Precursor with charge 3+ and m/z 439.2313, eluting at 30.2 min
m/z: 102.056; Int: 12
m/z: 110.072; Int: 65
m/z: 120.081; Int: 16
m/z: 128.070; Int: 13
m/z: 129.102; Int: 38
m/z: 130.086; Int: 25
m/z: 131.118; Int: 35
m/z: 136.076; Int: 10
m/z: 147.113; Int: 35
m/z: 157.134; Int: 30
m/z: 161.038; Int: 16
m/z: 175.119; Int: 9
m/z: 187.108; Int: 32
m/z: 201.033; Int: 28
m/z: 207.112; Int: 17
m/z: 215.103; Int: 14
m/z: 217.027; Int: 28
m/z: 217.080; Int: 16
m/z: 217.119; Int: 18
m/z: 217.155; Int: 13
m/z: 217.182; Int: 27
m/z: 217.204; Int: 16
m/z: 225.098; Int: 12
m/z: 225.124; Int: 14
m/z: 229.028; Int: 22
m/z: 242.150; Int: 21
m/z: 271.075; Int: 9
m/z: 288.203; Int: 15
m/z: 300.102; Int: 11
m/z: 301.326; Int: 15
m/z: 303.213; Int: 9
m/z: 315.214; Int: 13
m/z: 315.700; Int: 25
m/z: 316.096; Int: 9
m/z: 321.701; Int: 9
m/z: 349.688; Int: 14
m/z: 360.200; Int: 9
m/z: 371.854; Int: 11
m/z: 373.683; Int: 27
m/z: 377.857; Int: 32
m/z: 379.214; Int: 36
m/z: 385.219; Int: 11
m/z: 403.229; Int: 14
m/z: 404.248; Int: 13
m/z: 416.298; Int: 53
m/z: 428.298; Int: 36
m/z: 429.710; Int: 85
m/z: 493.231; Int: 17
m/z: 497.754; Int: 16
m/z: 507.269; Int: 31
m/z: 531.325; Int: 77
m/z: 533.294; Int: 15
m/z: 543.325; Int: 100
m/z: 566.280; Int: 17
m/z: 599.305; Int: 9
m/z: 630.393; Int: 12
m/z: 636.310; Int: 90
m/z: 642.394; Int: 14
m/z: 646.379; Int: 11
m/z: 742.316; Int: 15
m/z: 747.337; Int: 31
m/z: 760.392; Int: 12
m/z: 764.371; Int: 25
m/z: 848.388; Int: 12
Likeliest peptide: ALHSFGIRDGDK
Match probability: 90%
Modifications: none; Chemical formula: C57H90N18O18; Theoretical neutral mass: 1314.6680 Da; Explained intensity: 19%; Cleavages seen: 4 of 11; From protein: Tubulin-specific chaperone cofactor E-like protein (Tbcel, Q8C5W3); Residues: 405-416; Measured neutral mass: 1314.672 Da; Order taken from the database: A1-L2, S4-F5, G6-D11
Annotated peaks:
mz,ion
110.072,Imm-H
120.081,Imm-F
129.102,y1-H2O
130.086,y1-NH3
147.113,y1
157.134,a2
377.857,y10+++
497.754,y9++
566.280,y10++
760.392,y7

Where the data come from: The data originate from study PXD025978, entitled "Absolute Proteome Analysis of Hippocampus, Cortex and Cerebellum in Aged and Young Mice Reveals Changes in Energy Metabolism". Taxon: Mus musculus. Experimental condition: strain: C57BL/10J; extract: SDS lysate, MED FASP LysC and trypsin digest. The proteins were cleaved with trypsin. Instrument: Q Exactive HF; fragmentation: HCD.